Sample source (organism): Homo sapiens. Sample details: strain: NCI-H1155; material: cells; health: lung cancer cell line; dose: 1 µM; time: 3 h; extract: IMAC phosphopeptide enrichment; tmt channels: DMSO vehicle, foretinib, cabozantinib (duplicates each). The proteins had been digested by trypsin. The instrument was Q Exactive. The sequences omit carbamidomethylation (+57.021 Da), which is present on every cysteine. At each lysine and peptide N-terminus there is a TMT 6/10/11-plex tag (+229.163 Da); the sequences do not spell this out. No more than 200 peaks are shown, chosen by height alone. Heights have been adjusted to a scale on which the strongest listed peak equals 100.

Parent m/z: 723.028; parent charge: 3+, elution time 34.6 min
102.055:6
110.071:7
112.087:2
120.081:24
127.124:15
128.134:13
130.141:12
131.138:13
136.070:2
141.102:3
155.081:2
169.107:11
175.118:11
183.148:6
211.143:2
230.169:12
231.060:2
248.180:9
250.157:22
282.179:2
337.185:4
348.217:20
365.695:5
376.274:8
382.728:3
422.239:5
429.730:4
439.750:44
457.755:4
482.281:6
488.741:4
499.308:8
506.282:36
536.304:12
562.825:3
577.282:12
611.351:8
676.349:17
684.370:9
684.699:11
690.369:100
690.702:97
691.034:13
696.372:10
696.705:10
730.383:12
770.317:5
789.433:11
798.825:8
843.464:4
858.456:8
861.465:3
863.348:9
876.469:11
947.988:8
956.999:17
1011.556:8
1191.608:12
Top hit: SMEVLSVTDGGS(ph)PVPARR
Estimated confidence: 99%
Other contenders: none close
Modifications: phosphorylation on S12 | Explained intensity: 64% | Bond coverage: 8 of 17 | Organism: Homo sapiens | Observed mass: 2166.062 Da | Residues the ladder does not order: S1-E3, V7-D9, G10-S12, P13-V14, P15-R17
Ion assignments:
* 690.369 = p-H3PO4+++
* 690.702 = p-H3PO4+++ M+1
* 439.750 = y(9)-H3PO4++
* 250.157 = y(4)++
* 348.217 = y(6)++
* 676.349 = b(4)
* 127.124 = reporter
* 691.034 = p-H3PO4+++ M+2
* 131.138 = reporter
* 128.134 = reporter
* 130.141 = reporter
* 577.282 = b(3)
* 1191.608 = b(9)
* 230.169 = intact tag
* 175.118 = y(1)
* 789.433 = b(5)
* 876.469 = b(6)
* 858.456 = b(6)-H2O
* 499.308 = y(4)
* 947.988 = b(17)-H3PO4++
* 482.281 = y(4)-NH3
* 102.055 = E immonium
* 488.741 = y(9)++
* 382.728 = y(7)-H3PO4++
* 112.087 = R-NH3 immonium